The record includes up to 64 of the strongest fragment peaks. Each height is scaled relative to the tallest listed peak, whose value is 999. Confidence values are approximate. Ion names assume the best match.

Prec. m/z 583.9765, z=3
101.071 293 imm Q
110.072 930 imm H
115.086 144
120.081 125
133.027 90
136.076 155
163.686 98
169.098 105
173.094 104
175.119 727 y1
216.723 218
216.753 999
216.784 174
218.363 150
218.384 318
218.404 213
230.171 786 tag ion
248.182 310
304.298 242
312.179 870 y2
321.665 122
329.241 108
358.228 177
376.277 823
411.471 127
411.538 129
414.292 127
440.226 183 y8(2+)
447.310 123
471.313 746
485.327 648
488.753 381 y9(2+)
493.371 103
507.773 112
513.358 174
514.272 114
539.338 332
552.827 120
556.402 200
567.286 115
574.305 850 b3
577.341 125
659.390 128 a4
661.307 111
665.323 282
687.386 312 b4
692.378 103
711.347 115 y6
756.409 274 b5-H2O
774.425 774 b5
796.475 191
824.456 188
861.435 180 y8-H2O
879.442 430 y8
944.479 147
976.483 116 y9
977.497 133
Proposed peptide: [TMT6plex]-TQDISPPAQGVDHR, probability 99%
Chemical formula: C71[13C]4H121N22[15N]O25; Monoisotopic mass: 1748.9009 Da; Explained intensity: 45%; Source protein: Roundabout guidance receptor 2 (Robo2, A0ABK0LCL0); Protein's organism: Rattus norvegicus; Observed mass: 1748.908 Da

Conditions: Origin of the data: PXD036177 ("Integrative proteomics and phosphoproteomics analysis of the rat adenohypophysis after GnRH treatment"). Sample organism: Rattus norvegicus. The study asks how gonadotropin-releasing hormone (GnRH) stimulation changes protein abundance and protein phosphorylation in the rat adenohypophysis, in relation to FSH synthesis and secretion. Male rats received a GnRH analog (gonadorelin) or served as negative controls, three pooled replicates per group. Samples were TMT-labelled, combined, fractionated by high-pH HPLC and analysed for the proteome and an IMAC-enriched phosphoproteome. The sample: material: adenohypophysis; multiplexed conditions: negative control and GnRH (gonadorelin) treated. The enzyme used for digestion was trypsin. Run on Q Exactive HF, fragmented with HCD.